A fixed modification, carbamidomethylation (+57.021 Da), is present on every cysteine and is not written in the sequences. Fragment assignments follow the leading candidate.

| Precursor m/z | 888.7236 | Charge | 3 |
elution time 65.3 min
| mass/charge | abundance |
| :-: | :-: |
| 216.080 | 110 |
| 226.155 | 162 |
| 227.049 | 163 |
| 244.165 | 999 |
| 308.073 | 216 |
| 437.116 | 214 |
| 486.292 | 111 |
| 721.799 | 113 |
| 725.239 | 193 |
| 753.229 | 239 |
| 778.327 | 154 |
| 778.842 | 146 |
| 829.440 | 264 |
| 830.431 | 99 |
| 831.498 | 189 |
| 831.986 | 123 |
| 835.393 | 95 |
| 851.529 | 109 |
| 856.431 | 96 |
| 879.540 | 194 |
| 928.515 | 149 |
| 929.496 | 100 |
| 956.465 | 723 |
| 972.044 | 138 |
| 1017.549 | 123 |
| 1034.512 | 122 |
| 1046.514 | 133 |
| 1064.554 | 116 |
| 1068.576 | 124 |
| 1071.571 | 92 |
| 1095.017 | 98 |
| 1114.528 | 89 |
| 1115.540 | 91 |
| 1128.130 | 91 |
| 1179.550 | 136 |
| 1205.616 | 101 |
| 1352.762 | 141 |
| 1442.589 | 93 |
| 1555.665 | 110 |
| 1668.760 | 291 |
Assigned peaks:
y2	244.165
y8	851.529
y10	1068.576
y17(2+)	956.465
y19(2+)	1034.512
y20(2+)	1114.528
b2	308.073
b3	437.116
b6	753.229
y2-H2O	226.155
a6	725.239
Candidates, best first:
  CM[Oxidation]ECGVPFCQSSHGCPLGNIIPK | very likely
Chemical formula: C110H174N32O35S5 | Calculated monoisotopic mass: 2663.1423 Da | Share of listed intensity explained: 45% | Bond coverage: 7 of 22 | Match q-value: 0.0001 | Observed mass: 2663.149 Da

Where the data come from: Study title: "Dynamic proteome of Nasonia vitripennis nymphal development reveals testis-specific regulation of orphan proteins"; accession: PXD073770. Source organism: Nasonia vitripennis. The proteins were cleaved with trypsin. The instrument in this experiment was Q Exactive HF.